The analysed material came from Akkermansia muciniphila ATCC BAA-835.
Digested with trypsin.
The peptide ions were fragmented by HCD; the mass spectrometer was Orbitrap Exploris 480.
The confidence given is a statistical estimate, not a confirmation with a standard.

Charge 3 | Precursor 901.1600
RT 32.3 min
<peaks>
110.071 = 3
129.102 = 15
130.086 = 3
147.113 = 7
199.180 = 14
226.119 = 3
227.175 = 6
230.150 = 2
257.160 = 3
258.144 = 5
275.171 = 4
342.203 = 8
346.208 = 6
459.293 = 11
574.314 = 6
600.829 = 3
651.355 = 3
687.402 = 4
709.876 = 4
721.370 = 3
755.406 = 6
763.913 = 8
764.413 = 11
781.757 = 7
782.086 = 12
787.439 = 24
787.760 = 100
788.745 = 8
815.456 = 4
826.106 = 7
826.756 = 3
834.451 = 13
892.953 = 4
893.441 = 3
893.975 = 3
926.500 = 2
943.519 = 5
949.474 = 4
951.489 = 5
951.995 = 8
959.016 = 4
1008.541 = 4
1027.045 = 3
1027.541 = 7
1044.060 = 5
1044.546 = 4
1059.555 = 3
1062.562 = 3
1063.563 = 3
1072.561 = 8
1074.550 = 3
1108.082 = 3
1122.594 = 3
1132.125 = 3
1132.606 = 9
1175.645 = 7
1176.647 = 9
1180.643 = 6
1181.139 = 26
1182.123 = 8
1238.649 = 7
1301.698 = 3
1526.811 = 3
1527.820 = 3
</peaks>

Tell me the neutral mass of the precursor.
By the relation M = (m/z − 1.00728) × 3, M is 2700.458 Da.

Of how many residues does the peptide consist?
The peptide is 23 residues long.

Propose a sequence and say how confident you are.
LLDPPLHEFLPQTKEQQLDLAQK (confident)

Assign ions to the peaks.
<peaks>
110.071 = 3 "immonium H"
129.102 = 15 "y1-H2O"
130.086 = 3 "y1-NH3"
147.113 = 7 "y1"
199.180 = 14 "a2"
226.119 = 3 "unassigned"
227.175 = 6 "b2"
230.150 = 2 "y4^2"
257.160 = 3 "y2-H2O"
258.144 = 5 "y2-NH3"
275.171 = 4 "y2"
342.203 = 8 "b3"
346.208 = 6 "y3"
459.293 = 11 "y4"
574.314 = 6 "y5"
600.829 = 3 "y10^2"
651.355 = 3 "y11^2"
687.402 = 4 "y6"
709.876 = 4 "unassigned"
721.370 = 3 "internal PPLHEF"
755.406 = 6 "y13-NH3^2"
763.913 = 8 "y13^2"
764.413 = 11 "y13^2 13C"
781.757 = 7 "unassigned"
782.086 = 12 "unassigned"
787.439 = 24 "unassigned"
787.760 = 100 "unassigned"
788.745 = 8 "unassigned"
815.456 = 4 "y7"
826.106 = 7 "unassigned"
826.756 = 3 "unassigned"
834.451 = 13 "unassigned"
892.953 = 4 "unassigned"
893.441 = 3 "unassigned"
893.975 = 3 "unassigned"
926.500 = 2 "y8-NH3"
943.519 = 5 "y8"
949.474 = 4 "unassigned"
951.489 = 5 "unassigned"
951.995 = 8 "unassigned"
959.016 = 4 "unassigned"
1008.541 = 4 "unassigned"
1027.045 = 3 "y17^2"
1027.541 = 7 "unassigned"
1044.060 = 5 "unassigned"
1044.546 = 4 "b9-H2O"
1059.555 = 3 "unassigned"
1062.562 = 3 "b9"
1063.563 = 3 "b9 13C"
1072.561 = 8 "y9"
1074.550 = 3 "unassigned"
1108.082 = 3 "unassigned"
1122.594 = 3 "unassigned"
1132.125 = 3 "unassigned"
1132.606 = 9 "unassigned"
1175.645 = 7 "b10"
1176.647 = 9 "b10 13C"
1180.643 = 6 "y20^2"
1181.139 = 26 "unassigned"
1182.123 = 8 "unassigned"
1238.649 = 7 "unassigned"
1301.698 = 3 "y11"
1526.811 = 3 "y13"
1527.820 = 3 "y13 13C"
</peaks>